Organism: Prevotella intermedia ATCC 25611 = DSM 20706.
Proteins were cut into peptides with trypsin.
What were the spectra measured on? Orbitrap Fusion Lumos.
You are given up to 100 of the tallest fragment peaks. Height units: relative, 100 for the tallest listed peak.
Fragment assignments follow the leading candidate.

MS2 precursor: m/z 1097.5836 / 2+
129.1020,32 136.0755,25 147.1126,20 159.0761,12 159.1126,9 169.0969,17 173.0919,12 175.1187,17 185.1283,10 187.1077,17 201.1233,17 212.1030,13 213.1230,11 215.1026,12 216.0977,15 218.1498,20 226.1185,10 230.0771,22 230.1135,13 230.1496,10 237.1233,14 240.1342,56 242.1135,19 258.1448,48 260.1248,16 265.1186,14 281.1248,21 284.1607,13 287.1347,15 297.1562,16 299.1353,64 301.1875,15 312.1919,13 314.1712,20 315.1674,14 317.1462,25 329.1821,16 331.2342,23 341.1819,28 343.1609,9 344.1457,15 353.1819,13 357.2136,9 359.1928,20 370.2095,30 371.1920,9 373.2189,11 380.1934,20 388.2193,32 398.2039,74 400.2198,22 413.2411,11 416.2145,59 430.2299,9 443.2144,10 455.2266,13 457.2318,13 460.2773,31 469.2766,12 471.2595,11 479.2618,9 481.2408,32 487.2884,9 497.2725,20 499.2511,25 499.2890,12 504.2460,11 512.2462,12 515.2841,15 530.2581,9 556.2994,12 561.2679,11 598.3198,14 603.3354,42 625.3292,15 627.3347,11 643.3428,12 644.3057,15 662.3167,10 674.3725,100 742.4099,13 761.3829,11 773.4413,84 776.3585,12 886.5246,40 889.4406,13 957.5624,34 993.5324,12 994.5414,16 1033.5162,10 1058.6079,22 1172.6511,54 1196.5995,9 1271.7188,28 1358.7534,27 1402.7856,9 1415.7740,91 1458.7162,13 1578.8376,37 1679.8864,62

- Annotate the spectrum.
  147.11  y1 +K
218.15  y2 +A
331.23  y3 +L
460.28  y4 +E
603.34  y5 +E(+14.02)
674.37  y6 +A
773.44  y7 +V
886.52  y8 +I
957.56  y9 +A
1058.61  y10 +T
1172.65  y11 +N
1271.72  y12 +V
1358.75  y13 +S
1415.77  y14 +G
1578.84  y15 +Y
1679.89  y16 +T
187.11  b2 +VS
258.14  b3 +A
359.19  b4 +T
416.21  b5 +G
515.28  b6 +V
129.10  y1-H2O
201.12  y2-NH3
169.10  b2-H2O
240.13  b3-H2O
341.18  b4-H2O
398.20  b5-H2O
497.27  b6-H2O
598.32  b7-H2O
761.38  b8-H2O
159.11  a2
230.15  a3
388.22  a5
487.29  a6
159.08  internal SA
173.09  internal AT
185.13  internal AI
212.10  internal ATG-H2O
215.10  internal AE(+14.02)
216.10  internal NT
230.11  internal ATG
237.12  internal TY-CO
242.11  internal SAT-H2O
260.12  internal SAT
265.12  internal TY
287.13  internal NTA
297.16  internal VNT-H2O
314.17  internal VAE(+14.02)
315.17  internal VNT
317.15  internal SATG
329.18  internal ATGV
344.15  internal AE(+14.02)E
400.22  internal NTAI
443.21  internal VAE(+14.02)E
457.23  internal AE(+14.02)EL
136.08  immonium Y

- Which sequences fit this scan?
  VSATGVTYGSVNTAIVAE(+14.02)ELAK, probability 85%; something unlisted, probability 15%